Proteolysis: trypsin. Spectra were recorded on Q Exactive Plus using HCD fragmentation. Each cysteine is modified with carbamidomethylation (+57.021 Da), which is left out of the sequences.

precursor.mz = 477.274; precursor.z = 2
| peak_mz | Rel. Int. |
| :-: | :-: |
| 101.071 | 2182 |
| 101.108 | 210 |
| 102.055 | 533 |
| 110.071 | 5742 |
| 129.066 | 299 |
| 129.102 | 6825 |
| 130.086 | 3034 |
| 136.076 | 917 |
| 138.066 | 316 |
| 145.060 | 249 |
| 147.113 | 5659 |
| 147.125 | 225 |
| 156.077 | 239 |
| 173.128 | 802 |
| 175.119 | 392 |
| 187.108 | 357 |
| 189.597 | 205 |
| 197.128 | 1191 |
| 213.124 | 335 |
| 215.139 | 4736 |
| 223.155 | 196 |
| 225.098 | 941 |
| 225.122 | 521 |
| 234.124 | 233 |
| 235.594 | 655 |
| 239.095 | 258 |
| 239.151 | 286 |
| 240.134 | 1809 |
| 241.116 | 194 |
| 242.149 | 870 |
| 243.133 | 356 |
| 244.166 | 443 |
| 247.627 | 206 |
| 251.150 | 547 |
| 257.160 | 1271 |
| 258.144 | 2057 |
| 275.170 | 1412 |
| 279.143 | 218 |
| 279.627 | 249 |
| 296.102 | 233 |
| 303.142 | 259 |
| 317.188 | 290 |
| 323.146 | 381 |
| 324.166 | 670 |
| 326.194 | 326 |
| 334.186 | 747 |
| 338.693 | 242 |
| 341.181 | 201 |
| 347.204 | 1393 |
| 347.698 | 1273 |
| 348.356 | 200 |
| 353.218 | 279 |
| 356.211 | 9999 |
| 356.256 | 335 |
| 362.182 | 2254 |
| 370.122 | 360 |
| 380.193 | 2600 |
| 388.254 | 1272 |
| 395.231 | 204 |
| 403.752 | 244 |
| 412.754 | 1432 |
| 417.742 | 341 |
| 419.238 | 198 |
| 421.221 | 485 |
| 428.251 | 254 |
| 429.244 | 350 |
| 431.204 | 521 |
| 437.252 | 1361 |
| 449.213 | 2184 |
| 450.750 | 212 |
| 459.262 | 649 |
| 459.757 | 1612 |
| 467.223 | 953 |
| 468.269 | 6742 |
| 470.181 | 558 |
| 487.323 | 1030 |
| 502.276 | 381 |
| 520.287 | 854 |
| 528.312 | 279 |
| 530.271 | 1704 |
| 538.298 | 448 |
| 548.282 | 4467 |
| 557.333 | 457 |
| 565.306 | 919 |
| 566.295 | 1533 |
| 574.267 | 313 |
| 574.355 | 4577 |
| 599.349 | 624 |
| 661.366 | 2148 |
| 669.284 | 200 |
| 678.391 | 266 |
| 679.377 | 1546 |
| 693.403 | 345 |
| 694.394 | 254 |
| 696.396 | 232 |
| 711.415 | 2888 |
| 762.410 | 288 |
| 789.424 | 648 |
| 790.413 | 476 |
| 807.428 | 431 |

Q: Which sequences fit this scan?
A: ELHSVLQK 0.99

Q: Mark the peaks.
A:
- y1, 147.11
- y2, 275.17
- y3, 388.25
- y4, 487.32
- y4²⁺, 244.17
- y5, 574.36
- y6, 711.42
- y6²⁺, 356.21
- y7²⁺, 412.75
- b2, 243.13
- b3, 380.19
- b4, 467.22
- b5, 566.30
- b6, 679.38
- b7, 807.43
- y1-H2O, 129.10
- y1-NH3, 130.09
- y2-H2O, 257.16
- y2-NH3, 258.14
- y5-NH3, 557.33
- y6-H2O, 693.40
- y6-NH3, 694.39
- y6-H2O²⁺, 347.20
- y6-NH3²⁺, 347.70
- y7-H2O²⁺, 403.75
- b2-H2O, 225.12
- b3-H2O, 362.18
- b4-H2O, 449.21
- b5-H2O, 548.28
- b6-H2O, 661.37
- b7-H2O, 789.42
- b7-NH3, 790.41
- a1, 102.06
- a2, 215.14
- a5, 538.30
- precursor-H2O²⁺, 468.27
- internal SV, 187.11
- internal LH-CO, 223.16
- internal HS, 225.10
- internal LQ, 242.15
- internal LH, 251.15
- internal HSV, 324.17
- internal SVLQ, 428.25
- internal LHSV, 437.25
- imm Q, 101.07
- imm K, 101.11
- imm H, 110.07
Apparently also in the isolation window: HGGAM(+15.99)AQYAVANPK/3 at m/z 477.57, with b4 323.15, y4 429.24, b5 470.18, y5 528.31, y6 599.35, y7 762.41